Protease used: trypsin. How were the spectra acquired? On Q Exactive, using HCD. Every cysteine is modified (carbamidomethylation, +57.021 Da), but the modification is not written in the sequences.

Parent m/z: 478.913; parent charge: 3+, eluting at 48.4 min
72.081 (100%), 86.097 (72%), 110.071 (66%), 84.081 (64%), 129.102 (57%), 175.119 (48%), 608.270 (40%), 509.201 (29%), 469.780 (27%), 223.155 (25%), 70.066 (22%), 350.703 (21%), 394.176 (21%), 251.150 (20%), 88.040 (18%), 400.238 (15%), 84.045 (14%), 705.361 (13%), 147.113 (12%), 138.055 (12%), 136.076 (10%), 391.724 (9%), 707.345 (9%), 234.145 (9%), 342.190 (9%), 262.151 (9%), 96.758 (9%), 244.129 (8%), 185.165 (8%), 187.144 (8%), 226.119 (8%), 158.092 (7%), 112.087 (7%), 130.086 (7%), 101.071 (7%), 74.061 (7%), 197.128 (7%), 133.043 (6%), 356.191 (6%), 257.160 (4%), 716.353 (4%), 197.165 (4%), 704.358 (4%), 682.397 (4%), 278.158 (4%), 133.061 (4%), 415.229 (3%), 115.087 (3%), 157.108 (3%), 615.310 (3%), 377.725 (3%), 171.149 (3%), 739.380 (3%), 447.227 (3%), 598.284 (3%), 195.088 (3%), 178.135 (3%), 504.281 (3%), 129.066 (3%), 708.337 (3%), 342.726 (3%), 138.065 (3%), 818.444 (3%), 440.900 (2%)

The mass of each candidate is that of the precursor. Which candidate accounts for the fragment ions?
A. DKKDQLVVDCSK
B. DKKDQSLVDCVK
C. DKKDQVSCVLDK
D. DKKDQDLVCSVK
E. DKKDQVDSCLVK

A
The b and y ion matches total 9 for A, 4 for B, 4 for C, 4 for D and 4 for E.

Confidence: high, 99%
Ions assigned: y1 (147.113) | y1++ (74.061) | y2 (234.145) | y3 (394.176) | y4 (509.201) | y5 (608.270) | y6 (707.345) | b2 (244.129) | b5 (615.310) | y1-H2O (129.102) | y1-NH3 (130.086) | b2-H2O (226.119) | b5-NH3 (598.284) | b6-NH3++ (356.191) | a1 (88.040) | imm(V) (72.081) | imm(Q-NH3) (84.045) | imm(K-NH3) (84.081) | imm(L/I) (86.097) | imm(Q) (101.071) | imm(C(cam)) (133.043)